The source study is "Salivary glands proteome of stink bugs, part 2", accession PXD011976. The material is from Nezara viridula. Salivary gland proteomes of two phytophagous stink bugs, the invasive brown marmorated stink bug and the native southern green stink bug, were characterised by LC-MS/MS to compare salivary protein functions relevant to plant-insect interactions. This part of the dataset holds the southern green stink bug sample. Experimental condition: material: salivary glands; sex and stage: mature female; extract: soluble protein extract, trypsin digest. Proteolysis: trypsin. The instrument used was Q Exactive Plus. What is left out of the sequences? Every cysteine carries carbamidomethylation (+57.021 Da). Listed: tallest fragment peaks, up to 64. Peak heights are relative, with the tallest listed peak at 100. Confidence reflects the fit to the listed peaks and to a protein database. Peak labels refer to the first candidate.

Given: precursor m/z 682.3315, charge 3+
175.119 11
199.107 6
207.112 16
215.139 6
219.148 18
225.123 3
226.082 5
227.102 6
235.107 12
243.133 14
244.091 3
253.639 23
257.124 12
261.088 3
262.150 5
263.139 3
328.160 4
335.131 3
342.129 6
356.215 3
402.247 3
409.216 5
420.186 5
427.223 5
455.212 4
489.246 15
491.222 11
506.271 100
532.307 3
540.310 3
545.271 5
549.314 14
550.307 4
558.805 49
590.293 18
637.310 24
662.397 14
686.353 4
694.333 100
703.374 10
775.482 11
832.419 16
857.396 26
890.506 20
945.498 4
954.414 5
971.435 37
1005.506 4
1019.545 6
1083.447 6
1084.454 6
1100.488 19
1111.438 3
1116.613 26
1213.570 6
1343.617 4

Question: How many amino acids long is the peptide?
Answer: Peptide length = 18 residues.

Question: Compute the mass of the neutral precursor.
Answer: First m/z − 1.00728, then × 3: 2043.973 Da.

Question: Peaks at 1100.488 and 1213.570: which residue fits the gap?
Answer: For a gap of 113.082, the match is leucine or isoleucine (L/I), with residue mass 113.084.

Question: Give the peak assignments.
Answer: 175.12 -> y1+ +R | 262.15 -> y2+ +S | 409.22 -> y3+ +F | 506.27 -> y4+ +P | 253.64 -> y4++ | 637.31 -> y5+ +M | 694.33 -> y6+ +G | 857.40 -> y7+ +Y | 971.44 -> y8+ +N | 1100.49 -> y9+ +E | 1213.57 -> y10+ +L | 235.11 -> b2+ +YA | 420.19 -> b4+ +GQ | 491.22 -> b5+ +A | 590.29 -> b6+ +V | 703.37 -> b7+ +I | 832.42 -> b8+ +E | 945.50 -> b9+ +L | 489.25 -> y4-NH3+ | 954.41 -> y8-NH3+ | 1083.45 -> y9-NH3+ | 686.35 -> b7-NH3+ | 207.11 -> a2+ | 215.14 -> int(IE-CO) | 225.12 -> int(IE-H2O) | 226.08 -> int(EN-H2O) | 243.13 -> int(IE) | 244.09 -> int(EN) | 257.12 -> int(AGQ) | 328.16 -> int(AGQA) | 335.13 -> int(NYG) | 356.22 -> int(IEL) | 1084.45 -> y9-NH3+ iso1

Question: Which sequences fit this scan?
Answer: YAGQAVIELENYGMPFSR 0.99

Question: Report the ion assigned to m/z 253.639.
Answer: The signal at m/z 253.639 corresponds to y4++, namely the last 4 residues (PFSR), charge 2+.

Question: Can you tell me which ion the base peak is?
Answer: The ion y6+ gives the peak at m/z 694.333; it corresponds to the last 6 residues (GMPFSR), charge 1+.

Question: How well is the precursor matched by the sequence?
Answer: Expected m/z 682.3314; deviation +0.1 ppm.